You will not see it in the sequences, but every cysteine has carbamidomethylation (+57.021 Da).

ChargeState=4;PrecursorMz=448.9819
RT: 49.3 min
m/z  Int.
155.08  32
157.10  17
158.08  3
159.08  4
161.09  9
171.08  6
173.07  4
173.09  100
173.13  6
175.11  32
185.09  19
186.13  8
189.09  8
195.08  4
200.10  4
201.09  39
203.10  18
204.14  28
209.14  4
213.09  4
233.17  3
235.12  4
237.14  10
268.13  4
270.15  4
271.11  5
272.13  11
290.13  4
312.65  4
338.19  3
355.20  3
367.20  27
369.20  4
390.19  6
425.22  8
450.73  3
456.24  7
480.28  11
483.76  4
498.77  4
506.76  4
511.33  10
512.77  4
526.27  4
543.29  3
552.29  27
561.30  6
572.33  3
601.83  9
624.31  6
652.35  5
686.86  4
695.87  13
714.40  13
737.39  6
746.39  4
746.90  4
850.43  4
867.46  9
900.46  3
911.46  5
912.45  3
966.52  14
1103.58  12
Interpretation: AETTSTVHVH[Oxidation]PHLYGK, good
Modifications: oxidation on H10
Elemental formula: C79H121N23O25
Theoretical neutral mass: 1791.8904 Da
Precursor error: +4.5 ppm
Matched intensity: 71%
Backbone bonds with an ion: 12 of 15
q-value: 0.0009
Labelled peaks: internal TS-CO 161.09; internal TS-H2O 171.08; a2 173.09; internal TT-CO 175.11; internal TT-H2O 185.09; y2-H2O 186.13; internal TS 189.09; b2 201.09; internal TT 203.10; y2 204.14; internal VH-CO 209.14; internal PH 235.12; internal VH 237.14; internal TVH 338.19; y3 367.20; internal HVH[Oxidation] 390.19; internal STVH 425.22; y4 480.28; y8++ 483.76; y9++ 552.29; y10++ 601.83; y11++ 652.35; y12-H2O++ 686.86; y12++ 695.87; y6 714.40; y13-H2O++ 737.39; y13++ 746.39; y13++ isotope 746.90; y7-NH3 850.43; y7 867.46; y8 966.52; y9 1103.58

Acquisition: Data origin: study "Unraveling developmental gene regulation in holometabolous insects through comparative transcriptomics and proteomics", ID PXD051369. The sample under study is from Bombyx mori. Sample conditions: material: whole animal; time: egg, freshly laid (white); stage: egg. Proteolysis: trypsin. Spectra were acquired by HCD fragmentation; the instrument was Orbitrap Exploris 480.